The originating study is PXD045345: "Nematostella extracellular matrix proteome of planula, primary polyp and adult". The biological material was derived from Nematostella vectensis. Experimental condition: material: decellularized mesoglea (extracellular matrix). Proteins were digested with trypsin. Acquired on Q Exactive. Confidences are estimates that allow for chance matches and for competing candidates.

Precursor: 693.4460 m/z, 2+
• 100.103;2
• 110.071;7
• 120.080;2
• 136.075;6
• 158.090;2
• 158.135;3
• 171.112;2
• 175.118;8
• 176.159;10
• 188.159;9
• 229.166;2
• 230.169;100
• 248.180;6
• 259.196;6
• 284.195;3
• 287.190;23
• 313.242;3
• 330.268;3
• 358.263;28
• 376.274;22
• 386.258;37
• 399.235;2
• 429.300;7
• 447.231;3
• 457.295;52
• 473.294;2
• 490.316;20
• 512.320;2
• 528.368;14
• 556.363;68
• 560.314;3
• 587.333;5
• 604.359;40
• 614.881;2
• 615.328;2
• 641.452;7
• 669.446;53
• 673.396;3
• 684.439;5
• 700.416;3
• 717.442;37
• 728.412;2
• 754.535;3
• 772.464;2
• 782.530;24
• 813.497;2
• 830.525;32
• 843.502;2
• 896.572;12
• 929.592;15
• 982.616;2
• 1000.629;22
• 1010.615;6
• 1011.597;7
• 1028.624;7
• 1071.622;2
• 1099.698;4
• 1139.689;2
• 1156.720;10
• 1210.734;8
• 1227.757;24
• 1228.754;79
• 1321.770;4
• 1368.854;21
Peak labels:
  376.27 y1
  490.32 y2
  604.36 y3
  717.44 y4
  830.53 y5
  929.59 y6
  1000.63 y7
  1099.70 y8
  287.19 b1
  386.26 b2
  457.30 b3
  556.36 b4
  669.45 b5
  782.53 b6
  896.57 b7
  1010.62 b8
  473.29 y2-NH3
  587.33 y3-NH3
  700.42 y4-NH3
  813.50 y5-NH3
  259.20 a1
  358.26 a2
  429.30 a3
  528.37 a4
  641.45 a5
  754.54 a6
  982.62 a8
  684.44 parent-H2O++
  171.11 internal VA
  284.20 internal AVI
  230.17 intact tag
Rank 1: (tmt)-GVAVIINNK(tmt)
Confidence: secure
Mods: a TMT 6/10/11-plex tag on the N-terminus and a TMT 6/10/11-plex tag on K9; Precursor error: -2.4 ppm; Share of listed intensity explained: 72%; Bonds covered: 8 of 8; Taxon: Nematostella vectensis